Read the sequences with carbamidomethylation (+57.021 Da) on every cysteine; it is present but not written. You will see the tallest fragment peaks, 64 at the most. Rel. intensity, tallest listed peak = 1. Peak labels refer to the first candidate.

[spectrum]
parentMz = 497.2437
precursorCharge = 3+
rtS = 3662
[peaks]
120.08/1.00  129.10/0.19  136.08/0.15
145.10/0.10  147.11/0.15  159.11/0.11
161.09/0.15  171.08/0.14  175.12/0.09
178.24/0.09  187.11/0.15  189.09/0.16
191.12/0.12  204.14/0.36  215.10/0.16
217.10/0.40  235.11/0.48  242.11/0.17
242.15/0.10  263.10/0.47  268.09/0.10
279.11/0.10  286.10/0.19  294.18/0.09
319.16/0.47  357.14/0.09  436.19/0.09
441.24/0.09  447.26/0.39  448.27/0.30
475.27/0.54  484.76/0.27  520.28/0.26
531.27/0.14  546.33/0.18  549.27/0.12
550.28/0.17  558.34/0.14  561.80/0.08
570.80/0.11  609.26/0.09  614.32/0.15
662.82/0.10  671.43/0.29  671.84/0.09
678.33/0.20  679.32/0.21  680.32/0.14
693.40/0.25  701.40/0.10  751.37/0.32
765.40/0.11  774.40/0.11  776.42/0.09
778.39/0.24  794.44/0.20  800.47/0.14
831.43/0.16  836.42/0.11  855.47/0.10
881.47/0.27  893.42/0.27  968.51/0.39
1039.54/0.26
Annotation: 147.11 is y1+, 204.14 is y2+, 319.16 is y3+, 447.26 is y4+, 546.33 is y5+, 693.40 is y6+, 794.44 is y7+, 881.47 is y8+, 441.24 is y8++, 968.51 is y9+, 484.76 is y9++, 1039.54 is y10+, 520.28 is y10++, 570.80 is y11++, 614.32 is y12++, 671.84 is y13++, 263.10 is b2+, 129.10 is y1-H2O+, 187.11 is y2-NH3+, 561.80 is y11-H2O++, 235.11 is a2+, 161.09 is int ST-CO, 171.08 is int ST-H2O, 189.09 is int ST, 120.08 is imm(F)
Suggested sequence: FDSTASSTFVKN[+0.9840]GK (secure)
Modified residues: deamidation on N12; Elemental formula: C65H100N16O24; Calculated monoisotopic mass: 1488.7096 Da; Error: -0.2 ppm; Intensity explained: 51%; Cleavages seen: 13 of 13; From protein: Aspartic protease 6 (asp-6, O01530); Organism: Caenorhabditis elegans; Order not shown by the fragments: none

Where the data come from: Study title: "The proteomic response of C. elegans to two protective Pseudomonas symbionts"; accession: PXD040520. The sample material stems from Caenorhabditis elegans. Sample conditions: material: whole body; genotype: wild type; treatment: Pseudomonas lurida MYb11; time: 12 h post L4 (young adult); medium: peptone-free medium plates. Protein cleavage by trypsin. Fragmentation was carried out by HCD, with Orbitrap Fusion Lumos as the instrument.